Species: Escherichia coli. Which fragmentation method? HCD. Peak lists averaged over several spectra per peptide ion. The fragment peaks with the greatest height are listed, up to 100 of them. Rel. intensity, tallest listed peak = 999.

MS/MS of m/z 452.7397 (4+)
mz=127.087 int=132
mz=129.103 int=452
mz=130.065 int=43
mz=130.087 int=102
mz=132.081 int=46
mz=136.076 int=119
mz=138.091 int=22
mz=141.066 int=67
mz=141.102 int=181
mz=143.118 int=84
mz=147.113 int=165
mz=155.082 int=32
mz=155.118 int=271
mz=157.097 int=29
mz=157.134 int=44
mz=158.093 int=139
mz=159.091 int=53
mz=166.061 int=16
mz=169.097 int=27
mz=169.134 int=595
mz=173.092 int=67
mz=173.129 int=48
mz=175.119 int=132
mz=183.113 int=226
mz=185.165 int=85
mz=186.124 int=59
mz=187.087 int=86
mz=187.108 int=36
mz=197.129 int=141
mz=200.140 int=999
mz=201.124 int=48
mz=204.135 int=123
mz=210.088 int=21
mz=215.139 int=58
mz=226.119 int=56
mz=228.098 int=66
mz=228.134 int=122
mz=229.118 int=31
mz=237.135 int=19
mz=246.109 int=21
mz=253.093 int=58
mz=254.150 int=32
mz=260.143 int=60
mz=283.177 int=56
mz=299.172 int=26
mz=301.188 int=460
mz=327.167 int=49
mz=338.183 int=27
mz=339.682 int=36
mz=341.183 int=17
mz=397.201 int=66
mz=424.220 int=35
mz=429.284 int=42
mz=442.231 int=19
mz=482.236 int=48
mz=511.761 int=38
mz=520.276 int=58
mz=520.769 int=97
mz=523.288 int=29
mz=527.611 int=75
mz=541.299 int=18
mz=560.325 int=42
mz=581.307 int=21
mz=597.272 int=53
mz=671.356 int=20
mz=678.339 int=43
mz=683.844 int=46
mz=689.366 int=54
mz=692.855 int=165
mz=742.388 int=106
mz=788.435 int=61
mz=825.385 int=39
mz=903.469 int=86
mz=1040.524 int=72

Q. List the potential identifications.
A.
1. NIPVGSTVHN[+0.9840]VEMKPGK | 0.99

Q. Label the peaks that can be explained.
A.
* 127.087 = int PG-CO
* 129.103 = y1-H2O
* 130.087 = y1-NH3
* 147.113 = y1
* 155.082 = int PG
* 157.097 = int VG
* 169.134 = int PV-CO
* 173.129 = int TV-CO
* 183.113 = int TV-H2O
* 186.124 = y2-H2O
* 187.108 = y2-NH3
* 197.129 = int PV
* 200.140 = a2
* 201.124 = int TV
* 204.135 = y2
* 228.098 = int GST-H2O
* 228.134 = b2
* 229.118 = int VE
* 237.135 = int VH
* 246.109 = int GST
* 253.093 = int HN[+0.9840]
* 254.150 = int PVG
* 260.143 = int MK
* 283.177 = y3-H2O
* 301.188 = y3
* 338.183 = int TVH
* 341.183 = int PVGS
* 429.284 = y4
* 442.231 = int PVGST
* 511.761 = y9-H2O^2
* 520.769 = y9^2
* 527.611 = y15^3
* 541.299 = int PVGSTV
* 560.325 = y5
* 671.356 = y6-H2O
* 683.844 = y13-H2O^2
* 689.366 = y6
* 692.855 = y13^2
* 742.388 = y14^2
* 788.435 = y7
* 903.469 = y8
* 1040.524 = y9

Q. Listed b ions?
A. b2.